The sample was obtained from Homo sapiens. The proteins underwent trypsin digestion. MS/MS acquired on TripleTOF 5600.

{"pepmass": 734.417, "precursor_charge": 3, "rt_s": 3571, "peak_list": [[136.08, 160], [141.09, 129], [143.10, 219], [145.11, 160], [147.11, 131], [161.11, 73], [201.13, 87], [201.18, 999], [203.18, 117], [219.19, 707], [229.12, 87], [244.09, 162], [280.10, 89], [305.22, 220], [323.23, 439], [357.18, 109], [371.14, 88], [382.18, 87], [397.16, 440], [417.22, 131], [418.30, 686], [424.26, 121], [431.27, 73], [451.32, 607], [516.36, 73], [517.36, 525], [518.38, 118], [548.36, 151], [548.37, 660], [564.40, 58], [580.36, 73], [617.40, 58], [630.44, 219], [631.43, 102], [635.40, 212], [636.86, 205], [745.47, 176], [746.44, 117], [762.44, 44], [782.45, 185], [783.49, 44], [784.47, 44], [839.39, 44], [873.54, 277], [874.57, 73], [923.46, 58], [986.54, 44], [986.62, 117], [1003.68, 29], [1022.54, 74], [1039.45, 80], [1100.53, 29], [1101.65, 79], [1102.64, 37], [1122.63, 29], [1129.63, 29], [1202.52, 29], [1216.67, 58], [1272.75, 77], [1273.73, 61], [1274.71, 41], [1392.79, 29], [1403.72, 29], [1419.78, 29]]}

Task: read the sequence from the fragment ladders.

A neutral mass of 2200.229 Da follows from the precursor at m/z 734.417 with charge 3+.

For the y series, read from the C-terminus and start from water plus a proton (19.018):
y1 451.32: +432.30 = K(+304.21)
y2 548.37: +97.05 = P
y3 635.40: +87.03 = S
y? 986.54: +351.14 = residues not identified by this step
Last y ion to whole peptide (MH+): 1214.70 = residues not identified by this step

b ions, from the N-terminus, starting at a proton (1.007):
b1 418.30: +417.29 = L/I with the terminal +304.21
b2 517.36: +99.06 = V
b3 630.44: +113.08 = L/I
b4 745.47: +115.03 = D
b5 873.54: +128.07 = Q
b6 986.62: +113.08 = L/I
b7 1101.65: +115.03 = D
b? 1419.78: +318.13 = residues not identified by this step

The complement of y 986.54 lies 114.05 from b 1101.65: N
The complement of y 986.54 lies 204.08 from b 1419.78: possibly F + G, or G + M(+15.99)
The complement of y 635.40 lies 147.06 from b 1419.78: F

What the steps support is (itraq8)-LVLDQLDN[204.08]FSPK(itraq8); they leave the rest open. Read L as L or I.

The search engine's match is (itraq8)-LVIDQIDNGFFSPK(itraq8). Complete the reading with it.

Gap 204.08 -> GF (204.090)
Calculated mass 2200.235 Da; observed 2200.229 Da.

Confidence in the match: 99%
Peak assignments: int. IDQ (357.18), b1 (418.30), y1 (451.32), b2 (517.36), y2 (548.37), y3-18 (617.40), b3 (630.44), y3 (635.40), b4 (745.47), b5 (873.54), y6 (986.54), b6 (986.62), b7 (1101.65), b10 (1419.78)